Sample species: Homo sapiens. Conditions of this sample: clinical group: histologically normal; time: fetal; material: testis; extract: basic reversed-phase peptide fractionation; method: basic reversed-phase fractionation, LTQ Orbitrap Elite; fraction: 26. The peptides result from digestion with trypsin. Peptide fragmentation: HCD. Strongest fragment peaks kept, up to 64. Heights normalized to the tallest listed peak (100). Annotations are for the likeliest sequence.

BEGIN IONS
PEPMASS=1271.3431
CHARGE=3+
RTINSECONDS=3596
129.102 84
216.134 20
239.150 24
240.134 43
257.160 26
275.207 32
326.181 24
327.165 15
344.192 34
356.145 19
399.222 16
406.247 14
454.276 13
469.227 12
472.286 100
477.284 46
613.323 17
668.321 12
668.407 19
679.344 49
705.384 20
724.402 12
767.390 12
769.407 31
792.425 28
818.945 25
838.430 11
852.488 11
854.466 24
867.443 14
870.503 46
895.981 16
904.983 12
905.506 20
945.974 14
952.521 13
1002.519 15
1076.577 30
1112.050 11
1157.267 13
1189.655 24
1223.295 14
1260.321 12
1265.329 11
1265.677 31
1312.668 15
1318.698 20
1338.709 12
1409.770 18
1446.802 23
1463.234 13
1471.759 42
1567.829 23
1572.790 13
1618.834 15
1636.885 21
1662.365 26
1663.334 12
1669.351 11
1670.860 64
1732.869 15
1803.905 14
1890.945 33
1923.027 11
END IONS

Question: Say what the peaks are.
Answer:
* 275.207 = y2 +KK
* 406.247 = y3 +M
* 477.284 = y4 +A
* 239.150 = y4^2
* 679.344 = y6 +SD
* 792.425 = y7 +I
* 905.506 = y8 +I
* 1076.577 = y10 +GN
* 1189.655 = y11 +I
* 1318.698 = y12 +E
* 1446.802 = y13 +K
* 1618.834 = y15 +GD
* 1732.869 = y16 +N
* 1803.905 = y17 +A
* 1890.945 = y18 +S
* 945.974 = y18^2
* 1002.519 = y19^2 +I
* 1471.759 = y28^2
* 1572.790 = y30^2 +TT
* 1670.860 = y32^2 +PV
* 257.160 = b2 +KQ
* 344.192 = b3 +S
* 472.286 = b4 +K
* 668.407 = b6 +PV
* 870.503 = b8 +TT
* 613.323 = b11^2 +PEE
* 1338.709 = b12 +I
* 1409.770 = b13 +A
* 705.384 = b13^2
* 769.407 = b14^2 +Q
* 1636.885 = b15 +V
* 818.945 = b15^2
* 854.466 = b16^2 +A
* 904.983 = b17^2 +T
* 129.102 = y1-H2O
* 1463.234 = y28-NH3^2
* 1662.365 = y32-NH3^2
* 240.134 = b2-NH3
* 326.181 = b3-H2O
* 327.165 = b3-NH3
* 454.276 = b4-H2O
* 852.488 = b8-H2O
* 895.981 = b17-H2O^2
* 952.521 = b18-H2O^2
* 1265.329 = p-H2O^3
* 1265.677 = p-NH3^3
* 216.134 = int SK
* 356.145 = int PEE
* 399.222 = int PVTT
* 469.227 = int PEEI
* 668.321 = int PEEIAQ

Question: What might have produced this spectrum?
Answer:
1) KQSKPVTTPEEIAQVATISANGDKEIGNIISDAMKK (confidence 0.99)

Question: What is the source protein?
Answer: 60 kDa heat shock protein, mitochondrial (HSPD1, P10809), residues 157 to 192.

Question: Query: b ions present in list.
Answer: b2, b3, b4, b6, b8, b11, b12, b13, b14, b15, b16 and b17.